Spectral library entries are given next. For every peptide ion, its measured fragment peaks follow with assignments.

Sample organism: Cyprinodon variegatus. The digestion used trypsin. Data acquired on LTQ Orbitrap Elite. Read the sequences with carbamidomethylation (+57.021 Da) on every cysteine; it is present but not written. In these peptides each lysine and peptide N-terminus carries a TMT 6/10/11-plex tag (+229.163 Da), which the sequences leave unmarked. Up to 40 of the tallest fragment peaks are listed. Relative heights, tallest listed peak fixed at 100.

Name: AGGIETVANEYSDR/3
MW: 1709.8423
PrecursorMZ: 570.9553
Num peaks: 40
102.055 19 imm. E
136.075 10 imm. Y
175.119 28 y(1)
216.098 6
230.170 42 intact tag
244.092 7
251.248 35
253.242 39
255.248 100
255.261 63
257.255 30
257.268 14
261.269 21
315.177 6
360.152 9 y(3)-NH3
376.276 14
388.389 21
388.409 19
415.250 36 b(3)
429.089 18
447.101 6
500.340 30 a(4)
528.334 40 b(4)
540.241 17 y(4)
629.381 13 a(5)
657.378 42 b(5)
669.288 10 y(5)
730.432 7 a(6)
740.413 19 b(6)-H2O
758.425 27 b(6)
766.299 6 y(6)-NH3
783.326 7 y(6)
837.341 6 y(7)-NH3
854.365 22 y(7)
1054.471 7 y(9)
1344.303 6
1467.297 6
1492.749 6
1561.540 6
1680.100 6
P(correct): 99%

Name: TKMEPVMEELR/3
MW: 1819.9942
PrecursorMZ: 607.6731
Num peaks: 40
102.055 6 imm. E
158.092 8 y(1)-NH3
169.133 8
175.119 30 y(1)
197.129 6
230.170 38 intact tag
251.248 70
253.242 73
255.249 100
255.261 54
257.255 36
257.268 29
261.269 25
271.177 6 y(2)-NH3
288.203 28 y(2)
417.246 6 y(3)
660.481 7 a(2)
677.332 6 y(5)
688.473 9 b(2)
791.520 9 a(3)
793.443 6
819.515 9 b(3)
873.450 34 y(7)
890.492 6
920.560 25 a(4)
948.554 48 b(4)
1045.612 24 b(5)
1116.683 24 a(6)
1133.533 8 y(9)
1144.681 44 b(6)
1275.716 11 b(7)
1404.767 10 b(8)
1493.729 7
1506.746 12
1510.772 10
1511.761 14
1662.863 8
1665.882 34
1819.995 8
1821.984 13
P(correct): 99%

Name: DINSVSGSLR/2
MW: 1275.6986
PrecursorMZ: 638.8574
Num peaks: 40
110.071 9
158.092 7 y(1)-NH3
173.150 4
175.119 25 y(1)
186.153 4
188.160 5
230.170 49 intact tag
251.248 62
253.242 61
255.249 100
255.261 50
257.255 37
257.268 32
261.269 24
262.151 27
271.177 4 y(2)-NH3
273.212 4
345.197 21 b(1)
376.275 6
377.178 4
429.089 9
430.286 5 a(2)
445.769 12
458.280 7 b(2)
488.255 4
572.324 11 b(3)
631.360 5 a(4)
641.345 4 b(4)-H2O
659.357 18 b(4)
705.385 4 y(7)
758.424 4 b(5)
819.431 11 y(8)
902.472 4 b(7)
932.515 17 y(9)
961.510 4
1103.570 5
1118.578 7
1119.574 19
1121.582 35
1276.702 50 precursor
P(correct): 99%

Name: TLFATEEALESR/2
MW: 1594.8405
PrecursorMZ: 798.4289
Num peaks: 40
133.086 8
158.092 8 y(1)-NH3
175.119 17 y(1)
186.153 8
188.160 8
230.170 79 intact tag
251.248 44
253.242 36
255.249 80
255.261 32
257.255 54
257.267 16
261.269 17
262.151 29 y(2)
303.223 15 a(1)
329.213 56
331.218 25 b(1)
403.127 7
429.089 32
444.302 15 b(2)
470.227 100
563.377 7 a(3)
575.317 15 y(5)
591.370 17 b(3)
662.405 10 b(4)
763.452 9 b(5)
892.493 6 b(6)
1050.623 6
1093.573 7
1108.226 6
1147.907 6
1152.551 8 y(10)
1283.067 8
1289.837 7
1358.615 7
1438.705 13
1440.708 30
1494.184 6
1507.244 7
1530.517 8
P(correct): 99%

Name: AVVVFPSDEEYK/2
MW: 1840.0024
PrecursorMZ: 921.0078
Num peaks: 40
230.170 90 intact tag
251.248 82
253.242 87
255.249 100
255.261 67
257.255 48
257.268 41
261.268 34
273.212 23 a(1)
301.208 67 b(1)
344.213 7
372.281 28 a(2)
376.275 31 y(1)
387.256 9
400.275 86 b(2)
415.250 20
429.088 16
429.160 6 internal-PSDE
429.302 10
471.350 13 a(3)
486.324 8
499.344 88 b(3)
515.322 8
539.339 16 y(2)
598.413 64 b(4)
600.408 7
668.377 7 y(3)
745.482 8 b(5)
797.423 14 y(4)
946.573 7
999.479 10 y(6)
1096.533 24 y(7)
1243.597 13 y(8)
1607.546 8
1623.581 9
1699.366 7
1718.527 7
1786.891 8
1823.699 8
1847.993 7
P(correct): 99%